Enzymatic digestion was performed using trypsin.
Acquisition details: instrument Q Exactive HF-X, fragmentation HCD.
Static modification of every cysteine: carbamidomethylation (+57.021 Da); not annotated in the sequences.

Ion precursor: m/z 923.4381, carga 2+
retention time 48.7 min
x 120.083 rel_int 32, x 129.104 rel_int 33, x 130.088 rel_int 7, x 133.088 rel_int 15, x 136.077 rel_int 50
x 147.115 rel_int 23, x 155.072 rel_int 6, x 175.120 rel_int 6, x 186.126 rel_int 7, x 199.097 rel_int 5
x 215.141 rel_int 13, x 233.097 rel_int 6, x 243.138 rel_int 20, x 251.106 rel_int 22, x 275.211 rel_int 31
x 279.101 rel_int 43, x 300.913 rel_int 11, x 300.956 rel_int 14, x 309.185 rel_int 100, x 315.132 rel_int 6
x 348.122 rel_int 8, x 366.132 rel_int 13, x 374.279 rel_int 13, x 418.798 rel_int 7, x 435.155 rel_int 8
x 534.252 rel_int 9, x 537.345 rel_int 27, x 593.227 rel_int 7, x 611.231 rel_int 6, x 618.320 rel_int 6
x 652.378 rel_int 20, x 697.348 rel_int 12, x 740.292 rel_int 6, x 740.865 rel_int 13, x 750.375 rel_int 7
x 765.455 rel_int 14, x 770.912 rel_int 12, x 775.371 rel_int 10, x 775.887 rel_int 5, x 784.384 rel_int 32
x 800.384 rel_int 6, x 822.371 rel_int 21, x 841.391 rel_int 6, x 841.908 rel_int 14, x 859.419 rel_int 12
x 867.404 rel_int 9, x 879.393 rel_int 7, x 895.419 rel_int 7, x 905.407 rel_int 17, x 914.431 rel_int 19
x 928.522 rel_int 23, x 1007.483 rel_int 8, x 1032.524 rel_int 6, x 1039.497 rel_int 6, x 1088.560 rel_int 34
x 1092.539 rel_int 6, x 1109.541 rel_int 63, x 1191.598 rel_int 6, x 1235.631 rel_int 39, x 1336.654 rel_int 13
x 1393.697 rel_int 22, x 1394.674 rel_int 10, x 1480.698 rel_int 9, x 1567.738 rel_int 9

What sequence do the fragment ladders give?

Precursor m/z = 923.4381, charge = 2+, neutral mass = 1844.862 Da.

y-ion series, C-terminus onward, starting at 19.018 (water plus a proton):
y1 147.115: +128.097 = K
y2 275.211: +128.096 = K
y3 374.279: +99.068 = V
y4 537.345: +163.066 = Y
y5 652.378: +115.033 = D
y6 765.455: +113.077 = L/I
y7 928.522: +163.067 = Y
y8 1088.560: +160.038 = C(+57.02)
y9 1235.631: +147.071 = F
y11 1393.697: +158.066 = possibly A + S, or G + T
Delta mass, final y ion to intact peptide (MH+): 452.17 = a gap (residues unknown)

Reading from the N-terminal end, the b series starts at a proton (1.007):
b2 279.101: +278.094 = possibly D + Y, or F + M, or M + M(+15.99)
b3 366.132: +87.031 = S
b? 611.231: +245.099 = possibly M + N

Joining the ladders at b 366.132 and y 1393.697: 87.05 = S

So far the sequence reads (278.094 Da)SS(158.066 Da)FCYLDYVKK, with masses in place of the unread parts. I and L are not distinguished.

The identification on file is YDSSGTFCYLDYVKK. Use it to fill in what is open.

YD weighs 278.090, for the gap of 278.094.
GT weighs 158.069, for the gap of 158.066.
Calculated mass 1844.829 Da; observed 1844.862 Da.

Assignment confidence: 0.99
Assigned peaks: 120.08 [immonium F] | 129.10 [y1-H2O+] | 130.09 [y1-NH3+] | 136.08 [immonium Y] | 147.12 [y1+] | 251.11 [a2+] | 275.21 [y2+] | 279.10 [b2+] | 348.12 [b3-H2O+] | 366.13 [b3+] | 374.28 [y3+] | 435.16 [b4-H2O+] | 537.35 [y4+] | 593.23 [b6-H2O+] | 611.23 [b6+] | 618.32 [y9++] | 652.38 [y5+] | 697.35 [y11++] | 740.29 [b7-H2O+] | 740.87 [y12++] | 765.46 [y6+] | 775.37 [y13-H2O++] | 784.38 [y13++] | 841.91 [y14++] | 914.43 [p-H2O++] | 928.52 [y7+] | 1088.56 [y8+] | 1235.63 [y9+] | 1336.65 [y10+] | 1393.70 [y11+] | 1480.70 [y12+] | 1567.74 [y13+]